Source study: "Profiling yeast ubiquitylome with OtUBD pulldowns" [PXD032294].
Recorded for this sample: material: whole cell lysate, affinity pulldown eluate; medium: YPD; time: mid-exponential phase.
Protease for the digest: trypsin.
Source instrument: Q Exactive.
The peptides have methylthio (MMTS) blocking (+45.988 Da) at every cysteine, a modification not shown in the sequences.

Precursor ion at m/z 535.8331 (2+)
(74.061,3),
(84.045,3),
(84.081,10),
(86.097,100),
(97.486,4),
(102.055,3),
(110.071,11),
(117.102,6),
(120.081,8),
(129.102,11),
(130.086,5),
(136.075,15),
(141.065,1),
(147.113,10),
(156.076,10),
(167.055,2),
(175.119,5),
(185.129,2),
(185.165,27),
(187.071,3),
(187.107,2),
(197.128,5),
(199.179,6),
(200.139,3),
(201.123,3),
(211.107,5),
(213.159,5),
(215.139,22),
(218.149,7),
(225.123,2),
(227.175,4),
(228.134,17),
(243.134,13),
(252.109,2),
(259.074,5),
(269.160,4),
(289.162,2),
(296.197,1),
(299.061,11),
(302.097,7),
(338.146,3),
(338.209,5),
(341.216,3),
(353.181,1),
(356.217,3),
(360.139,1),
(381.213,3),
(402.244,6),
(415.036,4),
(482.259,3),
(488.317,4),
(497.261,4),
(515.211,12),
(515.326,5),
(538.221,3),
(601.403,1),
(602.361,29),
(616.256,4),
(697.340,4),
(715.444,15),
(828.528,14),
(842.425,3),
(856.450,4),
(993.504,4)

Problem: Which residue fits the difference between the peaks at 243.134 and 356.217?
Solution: The spacing comes out at 113.083. That corresponds to leucine or isoleucine (L/I), residue mass 113.084.

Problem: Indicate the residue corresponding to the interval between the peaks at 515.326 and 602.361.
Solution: A residue mass of 87.032, that of serine (S), matches the observed gap of 87.035.

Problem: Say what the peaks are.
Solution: 175.119 -> y1 +R; 289.162 -> y2 +N; 402.244 -> y3 +I; 515.326 -> y4 +I; 602.361 -> y5 +S; 715.444 -> y6 +L; 828.528 -> y7 +L; 243.134 -> b2 +EI; 356.217 -> b3 +L; 225.123 -> b2-H2O; 338.209 -> b3-H2O; 102.055 -> a1; 215.139 -> a2; 199.179 -> int. IL-CO; 200.139 -> int. IN-CO; 201.123 -> int. LS; 227.175 -> int. IL; 228.134 -> int. IN; 341.216 -> int. IIN; 84.045 -> imm. E-H2O; 86.097 -> imm. L/I

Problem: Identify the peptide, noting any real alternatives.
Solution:
- EILLSIINR [99%]

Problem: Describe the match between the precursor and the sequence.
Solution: Calculated m/z: 535.8320; error: +2.0 ppm.

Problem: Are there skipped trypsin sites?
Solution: Missed cleavages: none.

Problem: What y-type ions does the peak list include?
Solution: y1, y2, y3, y4, y5, y6 and y7.